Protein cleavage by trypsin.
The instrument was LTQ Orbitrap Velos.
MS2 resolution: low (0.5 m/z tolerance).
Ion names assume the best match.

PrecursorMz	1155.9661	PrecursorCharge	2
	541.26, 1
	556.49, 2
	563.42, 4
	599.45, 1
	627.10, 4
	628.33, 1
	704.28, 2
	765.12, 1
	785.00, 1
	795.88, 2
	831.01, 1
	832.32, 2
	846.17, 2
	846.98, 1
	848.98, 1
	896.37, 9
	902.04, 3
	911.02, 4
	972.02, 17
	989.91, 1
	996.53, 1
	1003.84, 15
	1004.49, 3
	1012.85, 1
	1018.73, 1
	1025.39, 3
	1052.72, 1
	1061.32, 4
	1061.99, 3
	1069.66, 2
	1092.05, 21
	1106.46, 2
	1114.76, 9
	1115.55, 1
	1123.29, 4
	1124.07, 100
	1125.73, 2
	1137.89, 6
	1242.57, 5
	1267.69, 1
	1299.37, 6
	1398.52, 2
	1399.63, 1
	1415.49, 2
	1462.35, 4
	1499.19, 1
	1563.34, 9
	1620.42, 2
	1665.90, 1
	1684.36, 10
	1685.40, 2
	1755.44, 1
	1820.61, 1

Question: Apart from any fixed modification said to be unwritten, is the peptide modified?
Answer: Yes, the peptide bears acetylation on the N-terminus, oxidation on M1, carbamidomethylation on C11 and oxidation on M17.

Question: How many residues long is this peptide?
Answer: 20 residues long.

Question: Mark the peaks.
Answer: 627.10 = y5 | 896.37 = y8 | 1025.39 = y9 | 1242.57 = y11 | 1299.37 = y12 | 1462.35 = y13 | 1563.34 = y14 | 911.02 = y16 2+ | 1003.84 = y18 2+ | 1061.32 = y19 2+ | 1415.49 = b12 | 1684.36 = b15 | 832.32 = b7-NH3 | 1398.52 = b12-NH3 | 1399.63 = b12-NH3 iso1 | 1685.40 = b15 iso1

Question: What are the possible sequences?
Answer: {"(ac)-M(ox)DGEEKTYGGC(cam)EGPDAM(ox)YVK": "99%"}

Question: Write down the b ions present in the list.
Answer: b12 and b15.

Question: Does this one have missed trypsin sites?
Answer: 1 missed, following K6.

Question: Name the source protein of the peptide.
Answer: Elongin-C (ELOC, Q15369), residues 1 to 20.